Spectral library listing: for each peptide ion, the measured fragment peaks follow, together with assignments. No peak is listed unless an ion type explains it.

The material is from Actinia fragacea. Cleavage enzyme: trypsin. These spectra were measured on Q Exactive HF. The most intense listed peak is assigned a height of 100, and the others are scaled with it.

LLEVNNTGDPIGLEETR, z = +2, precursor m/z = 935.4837
picco 175.118 int. 16 [y1]
picco 199.180 int. 18 [a2]
picco 216.097 int. 8 [NT internal]
picco 227.175 int. 31 [b2]
picco 276.166 int. 11 [y2]
picco 356.216 int. 21 [b3]
picco 534.249 int. 19 [y4]
picco 704.354 int. 33 [y6]
picco 708.335 int. 8 [y13²⁺]
picco 767.388 int. 9 [b7-NH3]
picco 914.492 int. 100 [y8]
picco 1086.532 int. 34 [y10]
picco 1169.574 int. 9 [y11-H2O]
picco 1187.582 int. 16 [y11]
picco 1301.624 int. 20 [y12]
picco 1415.664 int. 34 [y13]
Reliability: secure, 99%